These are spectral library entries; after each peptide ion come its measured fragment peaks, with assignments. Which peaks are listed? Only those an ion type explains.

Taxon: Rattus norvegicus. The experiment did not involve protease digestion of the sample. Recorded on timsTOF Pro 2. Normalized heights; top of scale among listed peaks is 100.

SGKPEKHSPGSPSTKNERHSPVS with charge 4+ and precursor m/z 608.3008
302.169 1 y3
355.193 1 int KPE
374.182 2 b7-NH3^2
466.227 2 b9-NH3^2
492.245 3 int PEKH
579.280 3 int PEKHS
627.341 4 b6
704.337 2 y13-H2O^2
710.347 2 b20^3
746.376 2 b7-H2O
833.912 2 y16^2
834.401 4 b8-NH3
851.425 11 b8
902.432 3 y17^2
925.431 2 y8
1056.512 5 b20-NH3^2
1154.568 5 y10
1338.649 1 y12
1359.666 4 b14-H2O
1377.666 3 b14
1561.753 2 y15-H2O
1579.777 25 y15
1649.793 3 y16-NH3
2024.003 5 b19-H2O
2129.024 11 b20
2158.050 21 y20
2209.045 7 b21-NH3
2226.062 7 b21
2325.150 17 b22
2430.193 100 precursor
ID confidence: almost certain